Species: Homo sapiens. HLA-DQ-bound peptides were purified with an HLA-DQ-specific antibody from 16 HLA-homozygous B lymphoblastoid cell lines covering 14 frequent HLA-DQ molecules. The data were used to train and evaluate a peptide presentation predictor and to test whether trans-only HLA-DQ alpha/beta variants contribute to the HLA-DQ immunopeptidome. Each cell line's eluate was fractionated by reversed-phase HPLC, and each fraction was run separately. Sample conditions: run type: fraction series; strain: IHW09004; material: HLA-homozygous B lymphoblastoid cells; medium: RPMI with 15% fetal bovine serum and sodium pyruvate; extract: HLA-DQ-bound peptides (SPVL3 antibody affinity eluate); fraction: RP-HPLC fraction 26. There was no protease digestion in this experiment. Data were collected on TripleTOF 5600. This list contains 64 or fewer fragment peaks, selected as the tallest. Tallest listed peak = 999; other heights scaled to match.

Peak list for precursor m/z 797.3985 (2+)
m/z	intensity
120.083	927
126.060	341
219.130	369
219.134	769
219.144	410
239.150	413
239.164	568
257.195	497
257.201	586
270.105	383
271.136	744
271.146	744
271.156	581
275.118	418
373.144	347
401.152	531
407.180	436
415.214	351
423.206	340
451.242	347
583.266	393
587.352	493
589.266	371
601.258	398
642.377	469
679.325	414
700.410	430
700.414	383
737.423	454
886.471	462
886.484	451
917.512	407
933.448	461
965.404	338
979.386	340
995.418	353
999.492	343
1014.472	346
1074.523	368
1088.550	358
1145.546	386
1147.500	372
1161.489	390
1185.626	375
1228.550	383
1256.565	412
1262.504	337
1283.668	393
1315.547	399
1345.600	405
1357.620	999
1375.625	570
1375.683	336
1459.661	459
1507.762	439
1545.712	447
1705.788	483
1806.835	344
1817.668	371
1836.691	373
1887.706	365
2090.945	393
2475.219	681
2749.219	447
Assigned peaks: F immonium at 120.083, y2 at 219.134, b6 at 700.410, b7 at 886.484, b9 at 1088.550, b10 at 1145.546, b12-18 at 1357.620, b12 at 1375.625
Peptide candidates:
  IPTLFQWSDGTEVT, good
Modified residues: none | Elemental formula: C73H108N16O24 | Mass error: +6.4 ppm | Matched intensity: 17% | Backbone bonds with an ion: 5 of 13 | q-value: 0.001 | Precursor neutral mass: 1592.782 Da | Order not fixed by the main ion series: I1-Q6, S8-D9, T11-E12, V13-T14